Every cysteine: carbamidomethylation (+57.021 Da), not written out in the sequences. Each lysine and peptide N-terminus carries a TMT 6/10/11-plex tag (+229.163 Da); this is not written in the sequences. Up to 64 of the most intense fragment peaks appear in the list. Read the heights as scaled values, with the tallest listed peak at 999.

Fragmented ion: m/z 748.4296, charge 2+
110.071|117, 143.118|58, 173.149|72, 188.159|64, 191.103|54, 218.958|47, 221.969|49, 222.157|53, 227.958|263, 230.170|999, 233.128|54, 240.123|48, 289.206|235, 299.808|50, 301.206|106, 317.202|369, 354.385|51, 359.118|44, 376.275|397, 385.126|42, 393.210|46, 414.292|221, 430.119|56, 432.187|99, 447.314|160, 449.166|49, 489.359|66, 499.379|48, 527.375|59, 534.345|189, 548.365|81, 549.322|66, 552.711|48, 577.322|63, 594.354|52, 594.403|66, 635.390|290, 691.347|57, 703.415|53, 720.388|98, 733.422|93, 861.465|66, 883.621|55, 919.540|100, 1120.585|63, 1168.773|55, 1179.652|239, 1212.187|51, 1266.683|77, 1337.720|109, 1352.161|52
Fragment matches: tag ion 230.17; a1 289.21; b1 317.20; y1 376.28; internal PYGN 432.19; y2 447.31; y3 534.35; a3 549.32; b3 577.32; y4 635.39; b6 861.47; y7 919.54; b9 1120.59; y9 1179.65
ID: SPYGNITSAK
Estimated probability: 99%
Other candidates: nothing close
Modifications: only the fixed ones
Calculated mass: 1494.8448 Da
Intensity explained: 56%
Cleavages seen: 6 of 9
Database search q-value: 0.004
Protein match: Polyadenylate-binding protein (pAbp, P21187)
Protein positions: 308-317
Observed mass: 1494.845 Da
Specificity: one end was not made by the enzyme
Stretches of unproven order: P2-Y3, G4-I6

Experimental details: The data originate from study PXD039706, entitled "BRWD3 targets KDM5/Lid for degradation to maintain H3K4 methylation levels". The biological material was derived from Drosophila melanogaster. Experimental condition: material: embryos; time: 18-24 h after egg laying; extract: anti-HA immunoprecipitation; mixed conditions: BRWD3-HA IP and Oregon-R control IP, 3 replicates each. Proteins were cut into peptides with trypsin. MS2 spectra: HCD, acquired on Orbitrap Fusion.